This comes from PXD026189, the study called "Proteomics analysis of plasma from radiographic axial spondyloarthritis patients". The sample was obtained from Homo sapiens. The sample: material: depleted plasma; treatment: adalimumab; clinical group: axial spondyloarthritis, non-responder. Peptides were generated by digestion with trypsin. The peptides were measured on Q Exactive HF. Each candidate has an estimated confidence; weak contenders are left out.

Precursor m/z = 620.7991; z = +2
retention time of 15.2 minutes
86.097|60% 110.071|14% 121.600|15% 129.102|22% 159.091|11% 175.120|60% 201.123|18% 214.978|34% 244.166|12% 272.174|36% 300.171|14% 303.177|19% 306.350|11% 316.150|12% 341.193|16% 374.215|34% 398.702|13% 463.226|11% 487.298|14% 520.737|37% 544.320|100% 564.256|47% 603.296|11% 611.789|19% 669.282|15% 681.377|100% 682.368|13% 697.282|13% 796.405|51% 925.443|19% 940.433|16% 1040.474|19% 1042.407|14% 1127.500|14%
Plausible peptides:
1) LSN(+0.98)EN(+0.98)HGIAQR 99%
Modified residues: deamidation on N3 and deamidation on N5
Precursor mass error: -0.6 ppm
Bond coverage: 10 of 10
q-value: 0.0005
Source protein: Inter-alpha-trypsin inhibitor heavy chain H2 (ITIH2, P19823)
Organism: Homo sapiens
Observed mass: 1239.584 Da
Fragment annotation:
imm(L/I): 86.097
imm(H): 110.071
y_1: 175.120
b_2: 201.123
y_2: 303.177
b_3: 316.150
y_6^2: 341.193
y_3: 374.215
y_7^2: 398.702
y_8^2: 463.226
y_4: 487.298
y_9^2: 520.737
y_5: 544.320
y_10^2: 564.256
precursor-H2O^2: 611.789
a_6: 669.282
y_6: 681.377
b_6: 697.282
y_7: 796.405
y_8: 925.443
y_9: 1040.474
y_10: 1127.500